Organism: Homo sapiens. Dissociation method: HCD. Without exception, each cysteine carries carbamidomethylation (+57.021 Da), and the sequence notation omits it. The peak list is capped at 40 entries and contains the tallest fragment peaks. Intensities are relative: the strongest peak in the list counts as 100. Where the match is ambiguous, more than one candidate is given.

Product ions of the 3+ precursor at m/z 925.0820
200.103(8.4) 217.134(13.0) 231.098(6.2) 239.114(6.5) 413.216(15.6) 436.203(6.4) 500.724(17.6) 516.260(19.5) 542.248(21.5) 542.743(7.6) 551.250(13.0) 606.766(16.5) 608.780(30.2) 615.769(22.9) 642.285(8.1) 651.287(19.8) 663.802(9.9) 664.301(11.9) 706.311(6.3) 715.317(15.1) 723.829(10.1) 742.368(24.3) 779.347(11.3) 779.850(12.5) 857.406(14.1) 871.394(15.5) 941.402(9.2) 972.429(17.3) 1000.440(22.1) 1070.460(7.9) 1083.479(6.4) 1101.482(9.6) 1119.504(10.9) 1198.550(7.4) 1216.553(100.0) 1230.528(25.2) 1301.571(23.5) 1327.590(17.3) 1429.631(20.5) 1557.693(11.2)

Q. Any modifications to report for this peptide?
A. Negative.

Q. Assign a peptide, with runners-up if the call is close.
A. PFRDPEEETEAQQPFDDSLEHEK
Conf.: 0.99

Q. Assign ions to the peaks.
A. [(200.10, "int. AQ"), (217.13, "a2"), (231.10, "int. ET"), (413.22, "y3"), (436.20, "b7++"), (500.72, "b8++"), (516.26, "b4"), (551.25, "b9++"), (606.77, "b10-H2O++"), (608.78, "y10++"), (615.77, "b10++"), (642.29, "b11-H2O++"), (651.29, "b11++"), (663.80, "y11-H2O++"), (664.30, "y11-NH3++"), (706.31, "b12-H2O++"), (715.32, "b12++"), (742.37, "y6"), (779.35, "b13++"), (779.85, "b13++ 13C"), (857.41, "y7"), (871.39, "b7"), (972.43, "y8"), (1000.44, "b8"), (1083.48, "b9-H2O"), (1101.48, "b9"), (1119.50, "y9"), (1198.55, "y10-H2O"), (1216.55, "y10"), (1230.53, "b10"), (1301.57, "b11"), (1327.59, "y11-NH3"), (1429.63, "b12"), (1557.69, "b13")]

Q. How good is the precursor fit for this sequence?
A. Referenced to the computed m/z of 925.0790, the error is +3.3 ppm.

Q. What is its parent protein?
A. Mitogen-activated protein kinase 13 (MAPK13, O15264), residues 310 to 332.

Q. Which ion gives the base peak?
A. m/z 1216.553 is labelled y10, which refers to the last 10 residues (PFDDSLEHEK), charge 1+.